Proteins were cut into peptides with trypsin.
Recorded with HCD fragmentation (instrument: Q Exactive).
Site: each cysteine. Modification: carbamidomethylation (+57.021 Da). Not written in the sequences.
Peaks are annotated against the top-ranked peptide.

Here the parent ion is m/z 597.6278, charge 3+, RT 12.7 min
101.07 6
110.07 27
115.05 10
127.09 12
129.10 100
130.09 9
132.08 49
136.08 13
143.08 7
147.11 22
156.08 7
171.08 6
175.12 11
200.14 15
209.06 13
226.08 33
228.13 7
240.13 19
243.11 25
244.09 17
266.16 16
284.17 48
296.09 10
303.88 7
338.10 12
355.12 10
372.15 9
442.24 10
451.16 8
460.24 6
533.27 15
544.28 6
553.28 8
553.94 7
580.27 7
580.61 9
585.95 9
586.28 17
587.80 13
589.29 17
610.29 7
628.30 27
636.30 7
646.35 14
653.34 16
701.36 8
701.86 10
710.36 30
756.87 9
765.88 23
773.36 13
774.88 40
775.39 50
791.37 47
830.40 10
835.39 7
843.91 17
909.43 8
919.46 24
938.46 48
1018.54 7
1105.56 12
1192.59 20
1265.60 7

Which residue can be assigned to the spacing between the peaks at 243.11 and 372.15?
A difference of 129.04 is observed; it matches glutamate (E), residue mass 129.04.

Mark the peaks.
147.11 -> y_1, 284.17 -> y_2, 628.30 -> y_5, 791.37 -> y_6, 919.46 -> y_7, 460.24 -> y_7(2+), 1018.54 -> y_8, 1105.56 -> y_9, 553.28 -> y_9(2+), 1192.59 -> y_10, 653.34 -> y_11(2+), 710.36 -> y_12(2+), 774.88 -> y_13(2+), 243.11 -> b_2, 372.15 -> b_3, 129.10 -> y_1-18, 130.09 -> y_1-17, 266.16 -> y_2-18, 610.29 -> y_5-18, 544.28 -> y_9-18(2+), 587.80 -> y_10-18(2+), 701.36 -> y_12-18(2+), 701.86 -> y_12-17(2+), 765.88 -> y_13-18(2+), 830.40 -> y_14-17(2+), 226.08 -> b_2-17, 355.12 -> b_3-17, 200.14 -> internal NI-28, 228.13 -> internal NI, 244.09 -> internal EN, 101.07 -> Q immonium, 110.07 -> H immonium, 136.08 -> Y immonium, 775.39 -> y_13(2+) 13C

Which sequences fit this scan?
NQENISSVKYTQDHK 99%

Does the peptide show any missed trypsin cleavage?
1 skipped, after K9.

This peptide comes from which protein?
Nebulette (NEBL, O76041), residues 741 to 755.